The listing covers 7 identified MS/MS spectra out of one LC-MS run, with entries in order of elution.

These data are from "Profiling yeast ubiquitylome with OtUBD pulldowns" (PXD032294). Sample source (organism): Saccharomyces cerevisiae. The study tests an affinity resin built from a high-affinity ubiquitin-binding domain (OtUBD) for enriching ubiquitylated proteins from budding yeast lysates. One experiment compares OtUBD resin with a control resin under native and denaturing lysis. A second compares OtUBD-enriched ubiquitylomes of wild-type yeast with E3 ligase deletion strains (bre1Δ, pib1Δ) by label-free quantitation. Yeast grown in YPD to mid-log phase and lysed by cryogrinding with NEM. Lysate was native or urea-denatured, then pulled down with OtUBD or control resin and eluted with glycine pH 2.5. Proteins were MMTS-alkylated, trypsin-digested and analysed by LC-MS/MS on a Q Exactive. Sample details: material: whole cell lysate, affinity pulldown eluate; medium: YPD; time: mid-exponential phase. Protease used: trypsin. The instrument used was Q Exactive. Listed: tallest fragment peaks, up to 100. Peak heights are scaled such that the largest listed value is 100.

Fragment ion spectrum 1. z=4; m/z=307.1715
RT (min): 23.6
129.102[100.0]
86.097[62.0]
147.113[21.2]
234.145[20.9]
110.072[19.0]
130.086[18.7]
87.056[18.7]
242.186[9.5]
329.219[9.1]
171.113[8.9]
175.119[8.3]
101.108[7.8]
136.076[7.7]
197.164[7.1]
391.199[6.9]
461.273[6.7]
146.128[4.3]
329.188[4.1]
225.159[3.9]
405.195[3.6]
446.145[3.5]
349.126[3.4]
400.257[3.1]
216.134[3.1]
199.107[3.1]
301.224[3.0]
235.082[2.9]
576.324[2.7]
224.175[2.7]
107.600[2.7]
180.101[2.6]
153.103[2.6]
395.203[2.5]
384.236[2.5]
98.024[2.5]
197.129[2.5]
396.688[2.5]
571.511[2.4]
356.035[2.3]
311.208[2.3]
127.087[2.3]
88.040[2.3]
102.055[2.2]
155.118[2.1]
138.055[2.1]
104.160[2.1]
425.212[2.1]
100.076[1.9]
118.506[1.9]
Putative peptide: KISANNHNISK
ID confidence: 0.99
Bonds covered: 6 of 10
Neutral mass: 1224.657 Da
Peak annotations:
mz,ion
147.113,y1
234.145,y2
461.273,y4
242.186,b2
329.219,b3
400.257,b4
129.102,y1-H2O
130.086,y1-NH3
216.134,y2-H2O
405.195,y7-NH3^2+
224.175,b2-H2O
225.159,b2-NH3
311.208,b3-H2O
101.108,a1
301.224,a3
86.097,immonium L/I
87.056,immonium N
110.072,immonium H

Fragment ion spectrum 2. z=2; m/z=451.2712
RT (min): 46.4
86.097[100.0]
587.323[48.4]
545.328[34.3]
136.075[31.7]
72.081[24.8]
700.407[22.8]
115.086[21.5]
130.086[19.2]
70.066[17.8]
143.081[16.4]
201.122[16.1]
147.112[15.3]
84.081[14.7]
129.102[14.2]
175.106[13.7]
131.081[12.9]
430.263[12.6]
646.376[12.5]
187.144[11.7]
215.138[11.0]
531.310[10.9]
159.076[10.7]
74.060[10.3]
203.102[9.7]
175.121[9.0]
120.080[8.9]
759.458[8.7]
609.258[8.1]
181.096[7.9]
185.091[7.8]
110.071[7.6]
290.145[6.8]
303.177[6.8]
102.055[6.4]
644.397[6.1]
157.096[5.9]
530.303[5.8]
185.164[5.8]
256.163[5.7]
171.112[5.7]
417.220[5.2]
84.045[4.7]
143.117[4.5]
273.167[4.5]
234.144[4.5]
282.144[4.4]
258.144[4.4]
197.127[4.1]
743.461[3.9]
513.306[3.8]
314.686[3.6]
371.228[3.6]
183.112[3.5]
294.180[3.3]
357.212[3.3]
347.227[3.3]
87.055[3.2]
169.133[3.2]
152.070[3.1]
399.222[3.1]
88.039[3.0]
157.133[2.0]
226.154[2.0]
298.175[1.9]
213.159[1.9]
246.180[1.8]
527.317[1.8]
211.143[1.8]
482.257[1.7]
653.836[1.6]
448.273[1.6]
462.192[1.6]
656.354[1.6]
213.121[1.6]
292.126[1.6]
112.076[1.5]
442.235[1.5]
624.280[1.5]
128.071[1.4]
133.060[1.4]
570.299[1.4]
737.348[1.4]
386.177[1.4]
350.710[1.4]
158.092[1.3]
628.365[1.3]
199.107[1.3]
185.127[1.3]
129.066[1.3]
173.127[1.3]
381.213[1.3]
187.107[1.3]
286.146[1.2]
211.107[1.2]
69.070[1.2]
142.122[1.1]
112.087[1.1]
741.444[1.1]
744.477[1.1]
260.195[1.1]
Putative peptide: AALTPTTVK
ID confidence: 0.99
Bonds covered: 7 of 8
Neutral mass: 900.528 Da
Peak annotations:
mz,ion
147.112,y1
246.180,y2
347.227,y3
448.273,y4
545.328,y5
273.167,y5^2+
646.376,y6
759.458,y7
143.081,b2
256.163,b3
357.212,b4
656.354,b7
129.102,y1-H2O
130.086,y1-NH3
430.263,y4-H2O
527.317,y5-H2O
628.365,y6-H2O
314.686,y6-H2O^2+
741.444,y7-H2O
371.228,y7-H2O^2+
115.086,a2
157.133,int AL-CO
171.112,int TP-CO
173.127,int TV-CO
175.106,int TT-CO
181.096,int TP-H2O
183.112,int TV-H2O
185.091,int TT-H2O
185.127,int AL
187.144,int LT-CO
197.127,int LT-H2O
199.107,int TP
201.122,int TV
203.102,int TT
215.138,int LT
399.222,int PTTV
70.066,immonium P
72.081,immonium V
74.060,immonium T
84.081,immonium K-NH3
86.097,immonium L/I

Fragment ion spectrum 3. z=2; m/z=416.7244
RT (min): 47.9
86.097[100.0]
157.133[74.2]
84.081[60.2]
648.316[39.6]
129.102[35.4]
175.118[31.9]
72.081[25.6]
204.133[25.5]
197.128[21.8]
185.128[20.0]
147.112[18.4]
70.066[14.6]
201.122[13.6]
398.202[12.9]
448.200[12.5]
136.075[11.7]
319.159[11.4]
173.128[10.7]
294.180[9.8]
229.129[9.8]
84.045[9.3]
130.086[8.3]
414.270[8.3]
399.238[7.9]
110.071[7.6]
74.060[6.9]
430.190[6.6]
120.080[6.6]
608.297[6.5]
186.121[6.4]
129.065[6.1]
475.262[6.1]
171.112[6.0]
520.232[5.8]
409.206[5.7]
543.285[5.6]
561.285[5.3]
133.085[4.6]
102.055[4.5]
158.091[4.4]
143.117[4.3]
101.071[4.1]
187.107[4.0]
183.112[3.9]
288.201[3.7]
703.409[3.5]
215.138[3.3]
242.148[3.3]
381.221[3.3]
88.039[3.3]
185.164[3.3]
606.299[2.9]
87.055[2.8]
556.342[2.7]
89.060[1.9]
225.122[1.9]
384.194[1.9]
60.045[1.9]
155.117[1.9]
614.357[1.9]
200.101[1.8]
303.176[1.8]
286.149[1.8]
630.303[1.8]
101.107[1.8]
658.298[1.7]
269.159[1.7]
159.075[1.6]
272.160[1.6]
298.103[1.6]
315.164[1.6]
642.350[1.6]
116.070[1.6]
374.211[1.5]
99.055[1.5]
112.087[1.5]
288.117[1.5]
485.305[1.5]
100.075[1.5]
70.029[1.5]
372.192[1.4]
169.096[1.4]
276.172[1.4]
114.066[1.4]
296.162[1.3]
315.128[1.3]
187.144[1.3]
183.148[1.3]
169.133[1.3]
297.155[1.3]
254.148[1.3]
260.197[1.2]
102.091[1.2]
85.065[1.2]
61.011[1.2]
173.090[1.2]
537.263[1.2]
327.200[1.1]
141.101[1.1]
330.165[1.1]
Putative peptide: ALSLEDGK
ID confidence: 0.99
Bonds covered: 6 of 7
Neutral mass: 831.434 Da
Peak annotations:
mz,ion
147.112,y1
204.133,y2
319.159,y3
448.200,y4
561.285,y5
648.316,y6
185.128,b2
272.160,b3
129.102,y1-H2O
130.086,y1-NH3
186.121,y2-H2O
187.107,y2-NH3
430.190,y4-H2O
630.303,y6-H2O
254.148,b3-H2O
157.133,a2
173.128,int LS-CO
183.112,int LS-H2O
201.122,int LS
330.165,int SLE
60.045,immonium S
84.045,immonium E-H2O
84.081,immonium K-NH3
86.097,immonium L/I
88.039,immonium D
101.107,immonium K
102.055,immonium E

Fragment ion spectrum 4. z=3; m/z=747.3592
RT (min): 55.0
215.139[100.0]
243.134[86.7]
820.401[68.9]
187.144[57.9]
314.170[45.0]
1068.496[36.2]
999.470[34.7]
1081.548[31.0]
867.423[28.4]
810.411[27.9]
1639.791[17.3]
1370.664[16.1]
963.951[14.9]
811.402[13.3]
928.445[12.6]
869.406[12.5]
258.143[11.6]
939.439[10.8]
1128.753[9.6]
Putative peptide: IEAASEPTASSKEEGSNITYR
ID confidence: 0.90
Bonds covered: 8 of 20
Neutral mass: 2239.056 Da
Peak annotations:
mz,ion
810.411,y7
939.439,y8
1068.496,y9
1370.664,y12
1639.791,y15
820.401,y15^2+
928.445,y17^2+
963.951,y18^2+
999.470,y19^2+
243.134,b2
314.170,b3
811.402,y15-H2O^2+
215.139,a2
258.143,int KE

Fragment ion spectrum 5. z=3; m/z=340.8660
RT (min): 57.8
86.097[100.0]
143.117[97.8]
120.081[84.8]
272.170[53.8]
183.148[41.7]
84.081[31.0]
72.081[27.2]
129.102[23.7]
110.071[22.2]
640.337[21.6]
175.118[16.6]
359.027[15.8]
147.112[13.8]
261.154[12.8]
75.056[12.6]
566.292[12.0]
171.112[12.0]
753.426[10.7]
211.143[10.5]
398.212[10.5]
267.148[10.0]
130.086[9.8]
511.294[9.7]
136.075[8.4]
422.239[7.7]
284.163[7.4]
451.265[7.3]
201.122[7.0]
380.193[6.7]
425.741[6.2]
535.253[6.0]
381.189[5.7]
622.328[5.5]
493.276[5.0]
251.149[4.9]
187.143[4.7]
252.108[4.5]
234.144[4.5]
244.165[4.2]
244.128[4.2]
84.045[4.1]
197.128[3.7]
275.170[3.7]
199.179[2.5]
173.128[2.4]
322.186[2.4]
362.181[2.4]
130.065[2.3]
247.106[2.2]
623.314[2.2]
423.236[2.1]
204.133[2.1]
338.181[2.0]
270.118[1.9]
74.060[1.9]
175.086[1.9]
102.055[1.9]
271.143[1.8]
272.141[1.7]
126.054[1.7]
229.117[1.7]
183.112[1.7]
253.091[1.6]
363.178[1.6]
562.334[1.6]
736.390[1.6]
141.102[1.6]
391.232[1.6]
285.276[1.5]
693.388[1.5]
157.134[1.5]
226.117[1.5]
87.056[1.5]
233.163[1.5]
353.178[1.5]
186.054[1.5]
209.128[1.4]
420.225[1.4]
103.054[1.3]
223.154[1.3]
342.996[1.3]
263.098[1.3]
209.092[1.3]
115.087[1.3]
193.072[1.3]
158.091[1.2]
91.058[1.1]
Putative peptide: GIPIEIHNK
ID confidence: 0.99
Bonds covered: 7 of 8
Neutral mass: 1019.576 Da
Peak annotations:
mz,ion
147.112,y1
74.060,y1^2+
261.154,y2
398.212,y3
511.294,y4
640.337,y5
753.426,y6
425.741,y7^2+
284.163,y7^3+
171.112,b2
129.102,y1-H2O
130.086,y1-NH3
244.128,y2-NH3
381.189,y3-NH3
622.328,y5-H2O
623.314,y5-NH3
736.390,y6-NH3
143.117,a2
183.148,int IP-CO
211.143,int IP
223.154,int IH-CO
251.149,int IH
252.108,int HN
362.181,int EIH-H2O
380.193,int EIH
493.276,int IEIH
84.045,immonium E-H2O
84.081,immonium K-NH3
86.097,immonium L/I
87.056,immonium N
102.055,immonium E
110.071,immonium H

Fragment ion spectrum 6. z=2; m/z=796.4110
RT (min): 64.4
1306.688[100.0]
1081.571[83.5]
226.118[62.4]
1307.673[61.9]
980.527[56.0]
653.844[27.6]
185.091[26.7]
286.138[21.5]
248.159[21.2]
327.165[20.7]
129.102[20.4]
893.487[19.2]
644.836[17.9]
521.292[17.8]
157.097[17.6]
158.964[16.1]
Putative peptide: SPTPQTSTASLSSVTK
ID confidence: 0.90
Bonds covered: 7 of 15
Neutral mass: 1590.807 Da
Peak annotations:
mz,ion
248.159,y2
521.292,y5
893.487,y9
980.527,y10
1081.571,y11
1306.688,y13
653.844,y13^2+
185.091,b2
286.138,b3
129.102,y1-H2O
644.836,y13-H2O^2+
157.097,a2
226.118,int PQ
327.165,int TPQ

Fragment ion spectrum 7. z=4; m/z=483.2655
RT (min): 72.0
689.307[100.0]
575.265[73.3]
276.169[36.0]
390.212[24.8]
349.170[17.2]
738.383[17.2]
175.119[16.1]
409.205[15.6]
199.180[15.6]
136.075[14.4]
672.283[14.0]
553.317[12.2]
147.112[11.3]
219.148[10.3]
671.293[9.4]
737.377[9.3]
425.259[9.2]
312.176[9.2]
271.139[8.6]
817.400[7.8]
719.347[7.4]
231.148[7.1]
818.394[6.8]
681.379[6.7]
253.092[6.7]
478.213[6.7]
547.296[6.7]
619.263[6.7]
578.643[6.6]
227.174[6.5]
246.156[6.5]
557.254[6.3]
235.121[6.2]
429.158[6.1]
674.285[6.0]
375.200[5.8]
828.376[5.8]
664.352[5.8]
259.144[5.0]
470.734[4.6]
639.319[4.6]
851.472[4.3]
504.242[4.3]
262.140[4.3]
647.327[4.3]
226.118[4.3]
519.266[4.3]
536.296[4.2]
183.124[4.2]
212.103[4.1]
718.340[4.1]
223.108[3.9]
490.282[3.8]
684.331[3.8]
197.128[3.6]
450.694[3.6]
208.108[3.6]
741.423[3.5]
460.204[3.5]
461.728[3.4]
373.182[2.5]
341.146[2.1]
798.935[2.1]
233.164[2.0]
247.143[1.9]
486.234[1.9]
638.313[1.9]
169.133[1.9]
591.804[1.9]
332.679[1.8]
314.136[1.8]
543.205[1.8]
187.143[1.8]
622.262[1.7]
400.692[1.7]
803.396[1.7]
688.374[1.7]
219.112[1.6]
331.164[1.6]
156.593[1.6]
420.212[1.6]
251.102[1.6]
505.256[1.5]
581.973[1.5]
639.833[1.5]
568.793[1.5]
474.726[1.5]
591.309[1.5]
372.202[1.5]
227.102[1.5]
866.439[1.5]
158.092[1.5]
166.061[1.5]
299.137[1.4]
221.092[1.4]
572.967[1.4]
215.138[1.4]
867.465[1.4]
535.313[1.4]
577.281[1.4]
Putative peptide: VPHDIRPGYTLQQLHR
ID confidence: 0.90
Bonds covered: 9 of 15
Neutral mass: 1929.033 Da
Peak annotations:
mz,ion
175.119,y1
312.176,y2
156.593,y2^2+
425.259,y3
553.317,y4
681.379,y5
741.423,y12^2+
798.935,y13^2+
867.465,y14^2+
578.643,y14^3+
197.128,b2
568.793,b10^2+
158.092,y1-NH3
535.313,y4-H2O
536.296,y4-NH3
664.352,y5-NH3
332.679,y5-NH3^2+
169.133,a2
136.075,immonium Y